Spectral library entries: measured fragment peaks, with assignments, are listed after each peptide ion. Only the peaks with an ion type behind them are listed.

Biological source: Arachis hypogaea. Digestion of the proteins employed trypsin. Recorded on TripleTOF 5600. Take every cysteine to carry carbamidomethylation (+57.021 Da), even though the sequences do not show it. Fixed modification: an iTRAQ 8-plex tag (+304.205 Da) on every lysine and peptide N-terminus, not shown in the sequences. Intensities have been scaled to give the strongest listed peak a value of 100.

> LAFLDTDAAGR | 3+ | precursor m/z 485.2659
- 418.293 / 100% (b1)
- 489.325 / 95% (b2)
- 374.214 / 75% (y4)
- 705.325 / 36% (y7)
- 590.282 / 34% (y6)
- 636.395 / 33% (b3)
- 489.239 / 23% (y5)
- 390.301 / 23% (a1)
- 158.092 / 21% (y1-NH3)
- 215.114 / 20% (y2-NH3)
- 175.120 / 20% (y1)
- 286.152 / 14% (y3-NH3)
- 303.179 / 13% (y3)
- 314.097 / 12% (internal-DTD-H2O)
- 608.401 / 12% (a3)
- 461.330 / 12% (a2)
- 800.386 / 11% (y8-H2O)
- 332.107 / 11% (internal-DTD)
Estimated confidence: almost certain

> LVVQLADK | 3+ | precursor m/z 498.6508
- 517.363 / 100% (b2)
- 418.294 / 94% (b1)
- 616.429 / 28% (b3)
- 744.489 / 24% (b4)
- 451.316 / 22% (y1)
- 566.347 / 19% (y2)
- 305.211 / 18% (cleaved tag)
- 637.380 / 15% (y3)
- 489.371 / 10% (a2)
- 390.299 / 10% (a1)
Estimated confidence: almost certain

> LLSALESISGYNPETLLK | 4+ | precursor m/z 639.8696
- 418.290 / 100% (b1)
- 136.075 / 76% (imm Y)
- 451.314 / 72% (y1)
- 564.400 / 59% (y2)
- 600.393 / 55% (b3-H2O)
- 618.414 / 53% (b3)
- 1000.601 / 48% (b7-H2O)
- 531.374 / 42% (b2)
- 689.453 / 40% (b4)
- 931.581 / 31% (b6)
- 778.541 / 31% (y4)
- 1004.643 / 25% (y6)
- 677.478 / 22% (y3)
- 390.295 / 21% (a1)
Estimated confidence: almost certain